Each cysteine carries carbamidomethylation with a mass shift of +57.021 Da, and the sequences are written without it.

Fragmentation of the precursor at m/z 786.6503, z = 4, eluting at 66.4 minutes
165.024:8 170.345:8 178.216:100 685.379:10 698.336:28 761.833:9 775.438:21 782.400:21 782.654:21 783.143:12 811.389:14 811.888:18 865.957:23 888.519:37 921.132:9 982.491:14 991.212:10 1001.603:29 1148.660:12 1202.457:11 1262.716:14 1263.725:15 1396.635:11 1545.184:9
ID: QAALK[GG]SHYADVDPENQNFLLESNLGKK
ID confidence: 0.60
Could also be: none of these (0.40)
Neutral mass: 3142.572 Da
Peak labels: b12-H2O 2+ 698.336, y7 775.438, precursor-NH3 4+ 782.400, precursor-NH3 4+ isotope 782.654, b14-H2O 2+ 811.389, b14-NH3 2+ 811.888, y15 2+ 865.957, y8 888.519, y9 1001.603, y10 1148.660, y11 1262.716, y11 isotope 1263.725, b12-NH3 1396.635

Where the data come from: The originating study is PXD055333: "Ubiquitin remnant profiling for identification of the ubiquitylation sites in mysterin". Sample from Homo sapiens. Proteins were digested with trypsin. Instrument used: Orbitrap Fusion Lumos. Fragmentation used: HCD.